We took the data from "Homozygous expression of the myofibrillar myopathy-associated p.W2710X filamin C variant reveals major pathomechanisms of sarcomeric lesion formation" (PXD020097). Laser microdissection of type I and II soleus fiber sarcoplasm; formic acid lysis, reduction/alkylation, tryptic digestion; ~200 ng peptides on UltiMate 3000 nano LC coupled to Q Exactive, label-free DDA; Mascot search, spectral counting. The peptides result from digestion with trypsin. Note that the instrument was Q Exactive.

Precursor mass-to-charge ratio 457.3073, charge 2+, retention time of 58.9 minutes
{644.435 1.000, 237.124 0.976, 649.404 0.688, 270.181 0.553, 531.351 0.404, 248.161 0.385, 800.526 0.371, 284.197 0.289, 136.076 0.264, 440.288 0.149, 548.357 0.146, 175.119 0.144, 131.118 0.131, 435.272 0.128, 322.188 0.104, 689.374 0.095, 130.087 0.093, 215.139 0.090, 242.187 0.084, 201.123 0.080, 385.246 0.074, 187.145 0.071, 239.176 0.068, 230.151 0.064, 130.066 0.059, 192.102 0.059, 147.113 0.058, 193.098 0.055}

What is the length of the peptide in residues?
Number of residues: 8.

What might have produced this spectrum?
- LK[Formyl]IGLITK | probable

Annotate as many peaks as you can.
ion	m/z
y1-NH3	130.087
y1	147.113
internal IT-CO	187.145
internal IT	215.139
y2-H2O	230.151
a2	242.187
y2	248.161
b2	270.181
internal IGL	284.197
internal GLIT	385.246
b4	440.288
y5	531.351
y6	644.435
y7	800.526

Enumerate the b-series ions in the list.
b2 and b4.

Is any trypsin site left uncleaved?
No missed sites.

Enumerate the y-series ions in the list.
y1, y2, y5, y6 and y7.

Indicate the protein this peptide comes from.
Titin (Ttn, A2ASS6), residues 17807 to 17814.